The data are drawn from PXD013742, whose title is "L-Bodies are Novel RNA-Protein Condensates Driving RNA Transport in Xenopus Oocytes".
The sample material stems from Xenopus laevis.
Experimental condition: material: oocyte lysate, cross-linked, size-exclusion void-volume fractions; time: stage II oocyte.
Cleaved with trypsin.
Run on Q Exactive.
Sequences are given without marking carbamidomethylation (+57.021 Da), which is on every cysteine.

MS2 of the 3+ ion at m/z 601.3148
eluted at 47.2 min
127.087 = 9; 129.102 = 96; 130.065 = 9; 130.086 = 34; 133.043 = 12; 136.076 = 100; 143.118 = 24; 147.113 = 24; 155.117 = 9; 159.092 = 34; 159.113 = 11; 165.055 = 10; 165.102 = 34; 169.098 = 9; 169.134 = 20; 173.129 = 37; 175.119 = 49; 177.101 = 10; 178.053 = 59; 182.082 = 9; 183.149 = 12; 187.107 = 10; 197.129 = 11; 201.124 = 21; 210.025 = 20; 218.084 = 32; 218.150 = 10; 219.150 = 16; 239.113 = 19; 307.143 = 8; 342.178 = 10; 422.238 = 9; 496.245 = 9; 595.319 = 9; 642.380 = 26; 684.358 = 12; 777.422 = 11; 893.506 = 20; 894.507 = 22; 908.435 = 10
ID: THTGVVLSVEEVEAGFK
Estimated probability: 90%
PTMs: none | Monoisotopic mass: 1800.9258 Da | Backbone bonds with an ion: 6 of 16 | Observed mass: 1800.923 Da
Annotation:
147.113 → y1
422.238 → y4
908.435 → y8
239.113 → b2
496.245 → b5
595.319 → b6
894.507 → b9
129.102 → y1-18
130.086 → y1-17
777.422 → b8-18